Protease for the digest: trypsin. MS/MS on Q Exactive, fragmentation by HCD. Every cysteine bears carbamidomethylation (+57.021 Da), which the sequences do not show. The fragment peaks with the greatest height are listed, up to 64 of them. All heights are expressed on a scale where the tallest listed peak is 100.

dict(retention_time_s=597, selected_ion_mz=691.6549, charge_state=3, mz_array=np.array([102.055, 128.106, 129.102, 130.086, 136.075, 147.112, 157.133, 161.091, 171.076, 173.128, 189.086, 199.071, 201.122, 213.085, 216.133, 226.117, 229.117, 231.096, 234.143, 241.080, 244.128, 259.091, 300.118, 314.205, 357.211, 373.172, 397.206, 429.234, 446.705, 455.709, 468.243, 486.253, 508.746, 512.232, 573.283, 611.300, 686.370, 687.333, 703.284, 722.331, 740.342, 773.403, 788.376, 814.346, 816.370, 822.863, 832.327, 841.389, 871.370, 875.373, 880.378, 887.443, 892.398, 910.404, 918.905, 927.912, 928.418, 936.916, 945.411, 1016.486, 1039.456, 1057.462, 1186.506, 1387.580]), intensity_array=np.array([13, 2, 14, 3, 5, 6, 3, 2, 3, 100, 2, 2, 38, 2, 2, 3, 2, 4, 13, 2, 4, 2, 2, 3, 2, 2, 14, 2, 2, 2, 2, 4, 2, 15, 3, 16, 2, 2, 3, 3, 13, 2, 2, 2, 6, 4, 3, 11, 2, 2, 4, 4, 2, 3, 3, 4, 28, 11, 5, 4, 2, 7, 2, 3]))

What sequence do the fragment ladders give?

A precursor at m/z 691.6549 with charge 3+ means a neutral mass of 2071.943 Da.

From the C-terminus, the y series, with water plus one proton (19.018) as its origin:
y1 147.112: +128.094 = K
y2 234.143: +87.031 = S
y3 397.206: +163.063 = Y
y4 512.232: +115.026 = D
y5 611.300: +99.068 = V
y6 740.342: +129.042 = E
y7 841.389: +101.047 = T
y8 928.418: +87.029 = S
y9 1057.462: +129.044 = E
y10 1186.506: +129.044 = E
y12 1387.580: +201.074 = perhaps N + S (order unknown)
Delta (MH+ - last y): 685.37 = residues left unassigned

From a start of one proton (1.007), the b ions read from the N-terminal end:
b2 201.122: +200.115 = perhaps L/I + S, or T + V (order unknown)
b3 314.205: +113.083 = L/I
b4 429.234: +115.029 = D
b6 686.370: +257.136 = perhaps A + W, or E + K, or R + T (order unknown)
b7 773.403: +87.033 = S
b8 887.443: +114.040 = N
b9 1016.486: +129.043 = E

Reading, N- to C-terminus: {200.115}LD{257.136}SNEESTEVDYSK (unresolved stretches are given as masses). L stands for leucine or isoleucine, which have the same mass.

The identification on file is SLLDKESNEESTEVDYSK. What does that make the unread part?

SL weighs 200.116, for the gap of 200.115.
KE weighs 257.138, for the gap of 257.136.
Whole peptide: calculated 2071.943 Da, measured 2071.943.

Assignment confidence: almost certain
Interpreted peaks: a(2) = 173.128 | b(2) = 201.122 | y(8) = 928.418 | y(5) = 611.300 | y(4) = 512.232 | y(3) = 397.206 | y(1)-H2O = 129.102 | y(2) = 234.143 | imm E = 102.055 | y(6) = 740.342 | y(16)(2+) = 936.916 | y(7) = 841.389 | y(9) = 1057.462 | y(1) = 147.112 | imm Y = 136.075 | b(9) = 1016.486 | y(16)-H2O(2+) = 927.912 | y(15)(2+) = 880.378 | internal LDKE = 486.253 | internal TE = 231.096 | y(14)(2+) = 822.863 | b(8) = 887.443 | internal DK = 244.128 | b(3) = 314.205 | y(8)-H2O = 910.404 | y(6)-H2O = 722.331 | y(12) = 1387.580 | y(1)-NH3 = 130.086 | internal ST-H2O = 171.076 | b(6) = 686.370 | internal ST = 189.086 | y(2)-H2O = 216.133 | y(8)-H2O(2+) = 455.709 | y(10) = 1186.506 | b(7) = 773.403 | internal LD = 229.117 | y(9)-H2O = 1039.456 | y(14)-NH3(2+) = 814.346 | b(4) = 429.234 | internal ST-CO = 161.091 | internal LDK = 357.211 | y(15)-H2O(2+) = 871.370 | internal EE = 259.091 | b(9)(2+) = 508.746 | internal TE-H2O = 213.085 | internal DKE = 373.172 | internal EE-H2O = 241.080